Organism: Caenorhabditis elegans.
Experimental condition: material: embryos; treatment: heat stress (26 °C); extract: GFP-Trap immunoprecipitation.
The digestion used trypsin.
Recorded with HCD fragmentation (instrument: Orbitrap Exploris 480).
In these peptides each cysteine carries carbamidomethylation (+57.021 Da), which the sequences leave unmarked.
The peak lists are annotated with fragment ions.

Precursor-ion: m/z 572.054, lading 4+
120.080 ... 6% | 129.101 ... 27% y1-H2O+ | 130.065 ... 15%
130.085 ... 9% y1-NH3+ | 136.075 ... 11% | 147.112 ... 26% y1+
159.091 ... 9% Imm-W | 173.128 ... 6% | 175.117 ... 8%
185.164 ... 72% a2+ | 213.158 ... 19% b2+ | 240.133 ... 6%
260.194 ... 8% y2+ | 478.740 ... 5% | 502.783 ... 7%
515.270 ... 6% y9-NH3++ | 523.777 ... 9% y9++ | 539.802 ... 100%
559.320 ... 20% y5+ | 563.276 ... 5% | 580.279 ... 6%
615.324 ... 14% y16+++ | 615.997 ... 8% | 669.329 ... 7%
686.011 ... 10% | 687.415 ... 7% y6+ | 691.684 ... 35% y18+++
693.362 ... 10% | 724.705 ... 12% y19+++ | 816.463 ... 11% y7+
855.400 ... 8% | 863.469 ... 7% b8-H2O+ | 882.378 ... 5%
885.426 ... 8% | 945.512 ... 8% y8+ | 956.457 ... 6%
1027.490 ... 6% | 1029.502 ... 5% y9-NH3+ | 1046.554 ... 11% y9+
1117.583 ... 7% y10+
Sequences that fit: {"LVNDSRPVWTATEEKPAMIK": "99%"}
Modifications: none
Formula: C101H165N27O31S
Share of listed intensity explained: 57%
Backbone bonds with an ion: 11 of 19
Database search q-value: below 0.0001
Protein's organism: Caenorhabditis elegans
Residues the ladder does not order: N3-D4, S5-T10, P16-M18